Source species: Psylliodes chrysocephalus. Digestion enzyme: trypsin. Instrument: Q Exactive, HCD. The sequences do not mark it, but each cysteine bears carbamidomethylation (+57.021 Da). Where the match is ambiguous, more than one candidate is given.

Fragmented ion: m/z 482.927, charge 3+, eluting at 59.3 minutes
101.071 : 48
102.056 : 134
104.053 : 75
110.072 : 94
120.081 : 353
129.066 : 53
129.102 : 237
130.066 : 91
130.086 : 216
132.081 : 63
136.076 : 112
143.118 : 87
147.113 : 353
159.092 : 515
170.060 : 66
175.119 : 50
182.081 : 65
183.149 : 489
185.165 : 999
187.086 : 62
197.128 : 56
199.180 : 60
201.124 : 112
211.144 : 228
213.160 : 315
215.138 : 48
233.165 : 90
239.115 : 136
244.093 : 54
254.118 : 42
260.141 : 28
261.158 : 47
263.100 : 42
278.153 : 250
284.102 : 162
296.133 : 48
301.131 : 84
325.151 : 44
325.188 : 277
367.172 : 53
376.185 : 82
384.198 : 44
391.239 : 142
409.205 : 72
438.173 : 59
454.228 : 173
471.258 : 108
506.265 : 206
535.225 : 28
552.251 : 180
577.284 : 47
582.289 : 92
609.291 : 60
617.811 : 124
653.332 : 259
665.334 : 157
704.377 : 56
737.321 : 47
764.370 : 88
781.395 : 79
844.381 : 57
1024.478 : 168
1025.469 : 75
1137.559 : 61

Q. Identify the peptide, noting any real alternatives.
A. LVPLNEQFDIMK, 99%

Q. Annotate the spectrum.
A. 101.07 immonium Q | 102.06 immonium E | 104.05 immonium M | 120.08 immonium F | 129.10 y1-18 | 130.09 y1-17 | 147.11 y1 | 183.15 internal-PL-28 | 185.17 a2 | 197.13 internal-VP | 211.14 internal-PL | 213.16 b2 | 244.09 internal-NE | 260.14 y2-18 | 278.15 y2 | 325.19 internal-PLN | 376.19 internal-FDI | 391.24 y3 | 454.23 internal-PLNE | 506.27 y4 | 582.29 internal-PLNEQ | 617.81 y10(2+) | 653.33 y5 | 764.37 y6-17 | 781.40 y6 | 1024.48 y8 | 1137.56 y9

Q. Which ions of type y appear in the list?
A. y1, y2, y3, y4, y5, y6, y8, y9 and y10.

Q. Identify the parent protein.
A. GH18 domain-containing protein (PSYICH_LOCUS14919, A0A9P0D8C6), residues 69 to 80.

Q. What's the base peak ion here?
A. What appears at m/z 185.165 is a2, namely the first 2 residues (LV), charge 1+, minus CO.